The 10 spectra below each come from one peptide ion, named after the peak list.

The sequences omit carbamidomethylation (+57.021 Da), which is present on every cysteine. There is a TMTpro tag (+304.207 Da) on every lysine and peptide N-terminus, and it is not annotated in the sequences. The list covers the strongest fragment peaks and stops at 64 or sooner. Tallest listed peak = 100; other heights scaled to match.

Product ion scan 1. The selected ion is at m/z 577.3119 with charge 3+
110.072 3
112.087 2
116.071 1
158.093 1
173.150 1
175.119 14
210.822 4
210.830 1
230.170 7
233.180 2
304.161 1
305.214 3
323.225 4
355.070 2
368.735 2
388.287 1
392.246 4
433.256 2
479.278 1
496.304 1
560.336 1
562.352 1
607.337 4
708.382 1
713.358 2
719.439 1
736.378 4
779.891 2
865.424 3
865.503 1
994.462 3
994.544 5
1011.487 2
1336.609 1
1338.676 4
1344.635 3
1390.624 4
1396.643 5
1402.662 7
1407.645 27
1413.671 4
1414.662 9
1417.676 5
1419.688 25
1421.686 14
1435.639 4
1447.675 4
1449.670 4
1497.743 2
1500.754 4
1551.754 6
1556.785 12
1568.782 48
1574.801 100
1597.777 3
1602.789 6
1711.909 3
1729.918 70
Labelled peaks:
175.119 y1 +R
304.161 y2 +E
368.735 y3^2 +K
865.503 y4 +E
433.256 y4^2
994.544 y5 +E
1338.676 y8 +SQE
392.246 b1 +S
479.278 b2 +S
607.337 b3 +Q
736.378 b4 +E
865.424 b5 +E
994.462 b6 +E
158.093 y1-17
719.439 y3-17
708.382 a4
1729.918 prec
112.087 imm(R-17)
305.214 whole tag
Peptide call: SSQEEEKER
Est. probability: 90%
Other possibilities: none found
Chemical formula: C59[13C]14H122N16[15N]4O27
Precursor error: -0.0 ppm
Neutral mass: 1728.914 Da

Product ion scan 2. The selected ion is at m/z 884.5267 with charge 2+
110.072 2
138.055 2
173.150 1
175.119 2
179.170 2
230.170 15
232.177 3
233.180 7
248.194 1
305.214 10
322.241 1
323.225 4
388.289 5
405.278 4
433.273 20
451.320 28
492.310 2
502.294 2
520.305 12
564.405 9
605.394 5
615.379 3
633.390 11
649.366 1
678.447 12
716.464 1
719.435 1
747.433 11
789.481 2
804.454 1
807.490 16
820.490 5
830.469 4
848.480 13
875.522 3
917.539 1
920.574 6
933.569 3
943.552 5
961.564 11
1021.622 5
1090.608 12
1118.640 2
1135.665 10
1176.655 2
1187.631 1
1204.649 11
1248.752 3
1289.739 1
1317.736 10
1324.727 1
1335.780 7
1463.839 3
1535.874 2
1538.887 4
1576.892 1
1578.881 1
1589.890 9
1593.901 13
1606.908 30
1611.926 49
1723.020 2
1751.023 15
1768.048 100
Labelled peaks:
451.320 y1 +K
564.405 y2 +L
678.447 y3 +N
807.490 y4 +E
920.574 y5 +I
1021.622 y6 +T
1135.665 y7 +N
1248.752 y8 +I
1335.780 y9 +S
433.273 b1 +Q
520.305 b2 +S
633.390 b3 +I
747.433 b4 +N
848.480 b5 +T
961.564 b6 +I
1090.608 b7 +E
1204.649 b8 +N
1317.736 b9 +L
789.481 y4-18
1118.640 y7-17
502.294 b2-18
615.379 b3-18
830.469 b5-18
943.552 b6-18
1187.631 b8-17
405.278 a1
492.310 a2
605.394 a3
719.435 a4
820.490 a5
933.569 a6
1176.655 a8
1289.739 a9
875.522 prec-18^2
1768.048 prec
305.214 whole tag
Peptide call: QSINTIENLK
Est. probability: 99%
Other possibilities: none found
Chemical formula: C65[13C]14H136N16[15N]4O24
Precursor error: +0.1 ppm
Neutral mass: 1767.039 Da

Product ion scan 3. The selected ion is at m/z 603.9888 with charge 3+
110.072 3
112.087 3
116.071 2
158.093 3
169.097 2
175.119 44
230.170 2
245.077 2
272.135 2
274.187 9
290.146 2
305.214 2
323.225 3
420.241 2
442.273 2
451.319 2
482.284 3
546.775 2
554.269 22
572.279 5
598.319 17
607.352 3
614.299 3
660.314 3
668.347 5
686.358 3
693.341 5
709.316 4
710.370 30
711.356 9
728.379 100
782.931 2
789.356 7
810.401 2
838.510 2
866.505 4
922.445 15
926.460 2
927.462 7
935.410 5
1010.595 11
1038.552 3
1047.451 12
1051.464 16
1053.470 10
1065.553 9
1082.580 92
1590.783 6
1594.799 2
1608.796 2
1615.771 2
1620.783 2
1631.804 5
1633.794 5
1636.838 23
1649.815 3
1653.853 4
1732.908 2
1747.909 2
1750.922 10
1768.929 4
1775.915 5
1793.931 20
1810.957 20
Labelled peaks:
175.119 y1 +R
290.146 y2 +D
728.379 y6
866.505 b4
1082.580 b6 +TD
158.093 y1-17
272.135 y2-18
614.299 y5-17
710.370 y6-18
711.356 y6-17
607.352 b2-17
1065.553 b6-17
838.510 a4
598.319 prec-17^3
169.097 int PA
554.269 int PANRD
112.087 imm(R-17)
305.214 whole tag
Peptide call: RYIETDPANRDR
Est. probability: 90%
Other possibilities: none found
Chemical formula: C70[13C]7H125N23[15N]2O25
Precursor error: -0.5 ppm
Neutral mass: 1808.945 Da

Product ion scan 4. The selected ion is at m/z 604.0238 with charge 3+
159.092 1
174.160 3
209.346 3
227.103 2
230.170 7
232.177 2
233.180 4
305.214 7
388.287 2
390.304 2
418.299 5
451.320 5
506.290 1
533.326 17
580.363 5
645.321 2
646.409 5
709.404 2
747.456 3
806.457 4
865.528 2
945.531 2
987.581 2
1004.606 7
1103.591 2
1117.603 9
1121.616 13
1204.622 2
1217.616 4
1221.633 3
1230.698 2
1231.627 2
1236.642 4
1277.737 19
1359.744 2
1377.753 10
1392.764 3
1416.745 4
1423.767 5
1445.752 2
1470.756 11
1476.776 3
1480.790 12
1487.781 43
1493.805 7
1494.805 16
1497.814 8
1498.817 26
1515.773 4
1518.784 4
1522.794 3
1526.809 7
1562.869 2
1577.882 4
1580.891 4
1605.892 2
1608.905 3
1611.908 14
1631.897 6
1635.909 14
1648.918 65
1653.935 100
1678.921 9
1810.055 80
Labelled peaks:
451.320 y1 +K
580.363 y2 +E
709.404 y3 +E
806.457 y4 +P
1277.737 y8
1392.764 y9 +D
418.299 b1 +L
533.326 b2 +D
646.409 b3 +L
747.456 b4 +T
1004.606 b6 +TR
1230.698 b8 +PE
1359.744 b9 +E
945.531 y5-17
987.581 b6-17
390.304 a1
1810.055 prec
305.214 whole tag
Peptide call: LDLTTRPEEK
Est. probability: 90%
Other possibilities: none found
Chemical formula: C67[13C]14H138N16[15N]4O25
Precursor error: +0.1 ppm
Neutral mass: 1809.050 Da

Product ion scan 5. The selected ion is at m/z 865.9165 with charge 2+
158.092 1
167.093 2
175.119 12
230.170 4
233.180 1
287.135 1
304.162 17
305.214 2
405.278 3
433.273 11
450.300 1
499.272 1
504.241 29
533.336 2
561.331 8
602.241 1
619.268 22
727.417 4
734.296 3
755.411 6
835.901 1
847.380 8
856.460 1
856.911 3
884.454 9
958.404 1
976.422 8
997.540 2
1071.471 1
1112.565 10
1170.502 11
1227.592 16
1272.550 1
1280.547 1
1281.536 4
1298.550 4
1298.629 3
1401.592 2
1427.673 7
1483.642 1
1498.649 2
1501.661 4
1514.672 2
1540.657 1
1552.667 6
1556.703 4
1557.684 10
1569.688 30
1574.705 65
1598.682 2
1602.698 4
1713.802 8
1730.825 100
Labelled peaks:
175.119 y1 +R
304.162 y2 +E
1298.550 y10
433.273 b1 +Q
1298.629 b8
1427.673 b9 +E
1556.703 b10 +E
158.092 y1-17
287.135 y2-17
1280.547 y10-18
1281.536 y10-17
405.278 a1
856.911 prec-18^2
1730.825 prec
305.214 whole tag
Peptide call: QEM(ox)M(ox)ITDLEER
Est. probability: 90%
Other possibilities: none found
Chemical formula: C64[13C]7H120N16[15N]2O27S2
Precursor error: -0.2 ppm
Neutral mass: 1729.818 Da

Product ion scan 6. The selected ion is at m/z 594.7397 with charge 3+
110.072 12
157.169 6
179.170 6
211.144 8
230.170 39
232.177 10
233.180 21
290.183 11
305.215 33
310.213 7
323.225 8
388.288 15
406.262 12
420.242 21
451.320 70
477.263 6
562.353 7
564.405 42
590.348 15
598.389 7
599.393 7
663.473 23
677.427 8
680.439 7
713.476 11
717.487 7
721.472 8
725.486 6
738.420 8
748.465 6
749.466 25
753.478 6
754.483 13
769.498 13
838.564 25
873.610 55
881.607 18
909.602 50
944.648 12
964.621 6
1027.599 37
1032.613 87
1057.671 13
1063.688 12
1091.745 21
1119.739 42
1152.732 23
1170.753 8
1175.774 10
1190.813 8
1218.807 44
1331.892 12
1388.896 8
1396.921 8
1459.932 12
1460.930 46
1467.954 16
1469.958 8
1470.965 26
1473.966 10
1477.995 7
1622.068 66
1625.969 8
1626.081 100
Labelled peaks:
451.320 y1 +K
564.405 y2 +L
663.473 y3 +V
873.610 y5 +PL
944.648 y6 +A
406.262 b1 +T
838.564 b2 +K
909.602 b3 +A
1119.739 b5 +PL
1218.807 b6 +V
1331.892 b7 +L
881.607 a3
1091.745 a5
1190.813 a6
310.213 int PLV
305.215 whole tag
Peptide call: TKAPLVLK
Est. probability: 99%
Other possibilities: none found
Chemical formula: C65[13C]21H151N13[15N]6O19
Precursor error: +0.7 ppm
Neutral mass: 1781.197 Da

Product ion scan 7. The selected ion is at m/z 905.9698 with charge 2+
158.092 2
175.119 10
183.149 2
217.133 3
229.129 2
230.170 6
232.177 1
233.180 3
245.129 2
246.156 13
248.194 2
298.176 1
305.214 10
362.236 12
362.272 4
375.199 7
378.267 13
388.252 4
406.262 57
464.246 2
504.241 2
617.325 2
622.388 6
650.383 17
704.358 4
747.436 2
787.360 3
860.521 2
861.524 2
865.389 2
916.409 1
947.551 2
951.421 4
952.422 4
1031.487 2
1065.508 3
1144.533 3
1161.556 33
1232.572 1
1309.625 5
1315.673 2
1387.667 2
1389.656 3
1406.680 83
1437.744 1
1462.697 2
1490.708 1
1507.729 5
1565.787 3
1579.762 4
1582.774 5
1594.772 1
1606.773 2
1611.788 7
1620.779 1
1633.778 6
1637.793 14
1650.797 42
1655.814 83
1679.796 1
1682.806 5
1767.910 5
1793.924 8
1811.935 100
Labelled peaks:
175.119 y1 +R
246.156 y2 +A
375.199 y3 +E
504.241 y4 +E
617.325 y5 +L
704.358 y6 +S
951.421 y8 +SC
1161.556 y10 +PL
406.262 b1 +T
650.383 b3 +PF
747.436 b4 +P
860.521 b5 +L
947.551 b6 +S
1565.787 b11
158.092 y1-17
229.129 y2-17
1144.533 y10-17
1387.667 y12-18
378.267 a1
622.388 a3
298.176 int PLS
305.214 whole tag
952.422 y8 13C
Peptide call: TPFPLSCSLEEAR
Est. probability: 99%
Other possibilities: none found
Chemical formula: C73[13C]7H128N18[15N]2O25S
Precursor error: -0.3 ppm
Neutral mass: 1809.925 Da

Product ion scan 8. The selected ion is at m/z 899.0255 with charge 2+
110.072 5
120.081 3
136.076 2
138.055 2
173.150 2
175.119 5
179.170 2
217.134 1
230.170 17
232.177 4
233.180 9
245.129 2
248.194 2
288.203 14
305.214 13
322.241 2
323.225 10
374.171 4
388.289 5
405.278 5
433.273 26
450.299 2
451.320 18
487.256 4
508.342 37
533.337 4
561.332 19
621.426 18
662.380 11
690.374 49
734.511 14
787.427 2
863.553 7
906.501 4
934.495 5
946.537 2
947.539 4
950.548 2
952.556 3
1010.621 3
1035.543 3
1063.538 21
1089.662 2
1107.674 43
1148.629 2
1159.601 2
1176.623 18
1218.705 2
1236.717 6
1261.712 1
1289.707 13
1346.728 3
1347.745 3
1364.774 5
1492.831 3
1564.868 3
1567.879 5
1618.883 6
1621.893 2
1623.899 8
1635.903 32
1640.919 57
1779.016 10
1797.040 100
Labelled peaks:
451.320 y1 +K
508.342 y2 +G
621.426 y3 +L
734.511 y4 +L
863.553 y5 +E
1010.621 y6 +F
1107.674 y7 +P
1236.717 y8 +E
1364.774 y9 +Q
433.273 b1 +Q
561.332 b2 +Q
690.374 b3 +E
787.427 b4 +P
934.495 b5 +F
1063.538 b6 +E
1176.623 b7 +L
1289.707 b8 +L
1346.728 b9 +G
1089.662 y7-18
1218.705 y8-18
1347.745 y9-17
1159.601 b7-17
405.278 a1
533.337 a2
662.380 a3
906.501 a5
1035.543 a6
1148.629 a7
1261.712 a8
1797.040 prec
217.134 int PF-28
245.129 int PF
374.171 int EPF
487.256 int PFEL
120.081 imm(F)
305.214 whole tag
Peptide call: QQEPFELLGK
Est. probability: 99%
Other possibilities: none found
Chemical formula: C70[13C]14H135N15[15N]4O23
Precursor error: +2.0 ppm
Neutral mass: 1796.036 Da

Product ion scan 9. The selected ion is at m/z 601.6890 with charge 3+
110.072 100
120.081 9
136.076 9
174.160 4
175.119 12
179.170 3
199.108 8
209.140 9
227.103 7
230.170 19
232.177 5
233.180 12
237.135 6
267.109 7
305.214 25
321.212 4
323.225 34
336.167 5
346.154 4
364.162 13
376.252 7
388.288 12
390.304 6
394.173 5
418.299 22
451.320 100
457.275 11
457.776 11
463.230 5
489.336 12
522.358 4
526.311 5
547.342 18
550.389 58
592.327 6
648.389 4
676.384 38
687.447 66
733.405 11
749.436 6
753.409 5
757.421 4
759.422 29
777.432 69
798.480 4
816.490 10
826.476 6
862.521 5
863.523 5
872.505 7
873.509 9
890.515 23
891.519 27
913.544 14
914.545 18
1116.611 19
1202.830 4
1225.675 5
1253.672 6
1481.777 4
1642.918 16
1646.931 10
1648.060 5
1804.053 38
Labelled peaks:
451.320 y1 +K
550.389 y2 +V
687.447 y3 +H
816.490 y4 +E
913.544 y5 +P
457.275 y5^2
418.299 b1 +L
547.342 b2 +E
676.384 b3 +E
777.432 b4 +T
890.515 b5 +L
1116.611 b7 +PE
1253.672 b8 +H
798.480 y4-18
759.422 b4-18
872.505 b5-18
390.304 a1
648.389 a3
749.436 a4
862.521 a5
1225.675 a8
199.108 int PE-28
209.140 int HV-28
227.103 int PE
237.135 int HV
267.109 int EH
346.154 int PEH-18
364.162 int PEH
463.230 int PEHV
110.072 imm(H)
305.214 whole tag
457.776 y5^2 13C
863.523 a5 13C
Peptide call: LEETLPEHVK
Est. probability: 99%
Other possibilities: none found
Chemical formula: C69[13C]14H137N15[15N]4O24
Precursor error: +0.9 ppm
Neutral mass: 1802.045 Da

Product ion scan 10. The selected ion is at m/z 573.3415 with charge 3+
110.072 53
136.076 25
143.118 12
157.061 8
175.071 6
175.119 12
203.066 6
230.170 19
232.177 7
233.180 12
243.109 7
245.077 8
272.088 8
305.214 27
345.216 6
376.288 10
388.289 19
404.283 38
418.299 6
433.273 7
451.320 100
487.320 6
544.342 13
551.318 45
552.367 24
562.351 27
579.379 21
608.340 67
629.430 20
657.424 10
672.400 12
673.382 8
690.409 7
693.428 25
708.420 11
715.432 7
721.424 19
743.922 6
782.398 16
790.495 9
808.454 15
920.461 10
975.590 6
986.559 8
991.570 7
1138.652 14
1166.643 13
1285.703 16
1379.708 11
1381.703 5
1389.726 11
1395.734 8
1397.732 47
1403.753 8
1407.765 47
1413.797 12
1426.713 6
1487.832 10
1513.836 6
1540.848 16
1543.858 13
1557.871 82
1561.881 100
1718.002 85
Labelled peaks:
451.320 y1 +K
552.367 y2 +T
715.432 y3 +Y
418.299 b1 +L
345.216 b3^2 +RD
1166.643 b7
672.400 b3-17
986.559 b6-17
1138.652 a7
1718.002 prec
136.076 imm(Y)
305.214 whole tag
Peptide call: LRDVNTYTK
Est. probability: 99%
Other possibilities: none found
Chemical formula: C64[13C]14H130N16[15N]4O22
Precursor error: +0.4 ppm
Neutral mass: 1717.003 Da

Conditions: Taxonomy: Python bivittatus. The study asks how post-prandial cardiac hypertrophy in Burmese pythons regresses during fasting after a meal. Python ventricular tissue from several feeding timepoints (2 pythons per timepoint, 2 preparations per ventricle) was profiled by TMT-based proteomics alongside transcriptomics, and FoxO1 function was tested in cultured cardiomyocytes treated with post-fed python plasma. enzyme=trypsin. Acquisition instrument: Q Exactive HF-X. Peaks come from MaxQuant's processed lists, in which most multiply charged fragments are given as 1+.